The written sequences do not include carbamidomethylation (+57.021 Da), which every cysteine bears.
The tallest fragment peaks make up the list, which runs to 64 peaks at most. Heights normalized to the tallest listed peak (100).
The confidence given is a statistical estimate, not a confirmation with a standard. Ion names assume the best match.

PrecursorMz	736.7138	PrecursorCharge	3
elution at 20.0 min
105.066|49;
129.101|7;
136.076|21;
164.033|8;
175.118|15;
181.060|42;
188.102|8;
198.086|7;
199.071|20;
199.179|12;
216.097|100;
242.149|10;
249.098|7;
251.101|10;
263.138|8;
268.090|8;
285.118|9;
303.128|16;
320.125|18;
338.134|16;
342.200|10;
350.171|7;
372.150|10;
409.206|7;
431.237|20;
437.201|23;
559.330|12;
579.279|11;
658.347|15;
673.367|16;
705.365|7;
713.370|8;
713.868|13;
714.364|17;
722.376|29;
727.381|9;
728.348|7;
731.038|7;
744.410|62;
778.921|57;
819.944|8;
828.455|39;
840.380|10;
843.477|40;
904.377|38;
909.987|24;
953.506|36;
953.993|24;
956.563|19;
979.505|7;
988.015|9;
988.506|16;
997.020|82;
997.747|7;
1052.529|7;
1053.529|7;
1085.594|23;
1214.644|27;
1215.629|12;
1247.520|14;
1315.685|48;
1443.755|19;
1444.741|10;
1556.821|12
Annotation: y1 +R 175.118 | y3 +QQ 431.237 | y4 +K 559.330 | y5 +N 673.367 | y6 +A 744.410 | y7 +V 843.477 | y8 +L 956.563 | y9 +E 1085.594 | y10 +E 1214.644 | y11 +T 1315.685 | y11²⁺ 658.347 | y12 +Q 1443.755 | y12²⁺ 722.376 | y13 +L 1556.821 | y13²⁺ 778.921 | y14²⁺ +V 828.455 | y15²⁺ +Y 909.987 | y16²⁺ +S 953.506 | y17²⁺ +S 997.020 | b2 +SQ 216.097 | b3 +S 303.128 | y6-NH3 727.381 | y12-H2O²⁺ 713.370 | y12-NH3²⁺ 713.868 | y14-NH3²⁺ 819.944 | y17-H2O²⁺ 988.015 | y17-NH3²⁺ 988.506 | y18-NH3²⁺ 1052.529 | b2-H2O 198.086 | b2-NH3 199.071 | b3-H2O 285.118 | b4-H2O 372.150 | a2 188.102 | prec-NH3³⁺ 731.038 | LQ internal 242.149 | SY internal 251.101 | YV internal 263.138 | SSY-H2O internal 320.125 | SSY internal 338.134 | ELV internal 342.200 | SYV internal 350.171 | SSYV internal 437.201 | Y immonium 136.076 | y12-NH3²⁺+i 714.364
Call: SQSSYVLQTEELVANKQQR, 99%
Molecular formula: C93H154N28O34
Precursor error: +0.6 ppm
Share of listed intensity explained: 77%
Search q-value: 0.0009
Protein's organism: Homo sapiens
Precursor neutral mass: 2207.120 Da

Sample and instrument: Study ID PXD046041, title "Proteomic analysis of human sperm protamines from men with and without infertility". Sample species: Homo sapiens. The sample: material: sperm; extract: acid-extracted protamines, gel bands of protamine 1 and 2. Proteins were digested with trypsin. Data were collected on Orbitrap Fusion Lumos.